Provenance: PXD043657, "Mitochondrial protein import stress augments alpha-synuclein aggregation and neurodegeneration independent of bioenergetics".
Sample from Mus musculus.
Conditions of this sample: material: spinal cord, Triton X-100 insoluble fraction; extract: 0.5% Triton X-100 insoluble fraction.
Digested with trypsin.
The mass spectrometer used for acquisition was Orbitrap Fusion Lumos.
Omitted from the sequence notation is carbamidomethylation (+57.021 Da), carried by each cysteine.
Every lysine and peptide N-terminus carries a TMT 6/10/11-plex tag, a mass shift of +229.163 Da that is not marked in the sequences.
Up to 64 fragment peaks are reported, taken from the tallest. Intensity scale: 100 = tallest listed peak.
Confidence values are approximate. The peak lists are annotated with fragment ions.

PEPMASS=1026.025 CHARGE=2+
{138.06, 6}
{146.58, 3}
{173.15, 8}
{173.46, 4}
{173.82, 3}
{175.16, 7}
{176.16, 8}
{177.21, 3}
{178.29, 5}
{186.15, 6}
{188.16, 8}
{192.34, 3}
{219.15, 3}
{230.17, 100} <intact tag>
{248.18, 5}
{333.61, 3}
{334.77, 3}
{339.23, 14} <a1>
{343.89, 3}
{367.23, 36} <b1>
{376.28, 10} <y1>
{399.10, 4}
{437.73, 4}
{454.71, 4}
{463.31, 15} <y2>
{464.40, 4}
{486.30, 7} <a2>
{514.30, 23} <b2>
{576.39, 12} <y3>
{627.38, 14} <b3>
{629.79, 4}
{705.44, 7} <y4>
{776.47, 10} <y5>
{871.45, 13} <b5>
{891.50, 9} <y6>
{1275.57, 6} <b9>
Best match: HFLEDSSDDAELSK
ID confidence: 99%
Close rivals: none found
Cleavages seen: 10 of 13
Taxon: Mus musculus
Observed mass: 2050.035 Da